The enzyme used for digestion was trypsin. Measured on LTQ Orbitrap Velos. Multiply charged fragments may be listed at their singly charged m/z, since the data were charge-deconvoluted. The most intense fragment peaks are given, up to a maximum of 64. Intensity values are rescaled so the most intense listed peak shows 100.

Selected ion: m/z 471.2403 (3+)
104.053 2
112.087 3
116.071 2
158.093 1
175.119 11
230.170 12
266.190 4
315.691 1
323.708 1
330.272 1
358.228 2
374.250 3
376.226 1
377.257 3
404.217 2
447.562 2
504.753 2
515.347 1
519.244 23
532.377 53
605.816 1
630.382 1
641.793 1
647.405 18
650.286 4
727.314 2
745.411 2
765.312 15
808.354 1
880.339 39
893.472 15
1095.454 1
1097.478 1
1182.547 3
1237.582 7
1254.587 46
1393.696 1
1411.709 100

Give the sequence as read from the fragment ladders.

Precursor m/z 471.2403, charge 3+, neutral mass 1410.699 Da.

Reading from the C-terminal end, the y series starts at water plus a proton (19.018):
y1 175.119: +156.101 = R
y2 532.377: +357.258 = K(+229.16)
y3 647.405: +115.028 = D
y5 893.472: +246.067 = possibly D + M (order not shown)
Delta (MH+ - last y): 518.23 = possibly C(+71.04) + D, after taking off the terminal +229.16 (order not shown)

Here is the b series, read from the N-terminus and starting from a proton (1.007):
b1 404.217: +403.210 = C(+71.04) with the terminal +229.16
b2 519.244: +115.027 = D
b3 650.286: +131.042 = M
b4 765.312: +115.026 = D
b5 880.339: +115.027 = D
Whole peptide (MH+, less water) minus the last b ion: 513.36 = possibly K(+229.16) + R (order not shown)

This spectrum was matched to (+229.16)-C(+71.04)DMDDK(+229.16)R, which has a computed mass of 1410.700 Da.

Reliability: 0.99
Identified fragments:
| m/z | ion |
|---|---|
| 104.053 | immonium M |
| 112.087 | immonium R-NH3 |
| 158.093 | y1-NH3 |
| 175.119 | y1 |
| 230.170 | whole tag |
| 315.691 | y3-NH3^2 |
| 376.226 | a1 |
| 404.217 | b1 |
| 504.753 | y6^2 |
| 515.347 | y2-NH3 |
| 519.244 | b2 |
| 532.377 | y2 |
| 630.382 | y3-NH3 |
| 647.405 | y3 |
| 650.286 | b3 |
| 745.411 | y4-NH3 |
| 765.312 | b4 |
| 880.339 | b5 |
| 893.472 | y5 |
| 1411.709 | parent |